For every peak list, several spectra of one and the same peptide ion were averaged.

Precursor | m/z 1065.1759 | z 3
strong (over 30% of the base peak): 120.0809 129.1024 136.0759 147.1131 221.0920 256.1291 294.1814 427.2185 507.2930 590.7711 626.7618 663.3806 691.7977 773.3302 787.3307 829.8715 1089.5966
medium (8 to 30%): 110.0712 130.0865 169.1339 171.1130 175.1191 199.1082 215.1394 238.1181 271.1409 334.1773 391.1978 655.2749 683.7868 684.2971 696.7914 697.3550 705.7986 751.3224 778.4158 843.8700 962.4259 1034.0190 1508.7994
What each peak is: 120.08 (imm F), 129.10 (y1-H2O), 130.09 (y1-NH3), 136.08 (imm Y), 147.11 (y1), 221.09 (b2), 238.12 (int. PGT-H2O), 256.13 (int. PGT), 271.14 (int. GVN), 294.18 (y2), 334.18 (b3), 427.22 (int. PTLD), 507.29 (y4), 663.38 (y6), 697.36 (y13-NH3++), 778.42 (y7), 1089.60 (y10)
Best hit: YGLETANPVGPDGTYLPGTYPTLDGVNVFK, carrying a potassium ion in place of a proton (+37.956 Da) at an undetermined site 90%
Protein: Isoleucine--tRNA ligase (ileS, P00956)
Protein's organism: Escherichia coli

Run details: Sample origin: Escherichia coli. Which fragmentation method? HCD.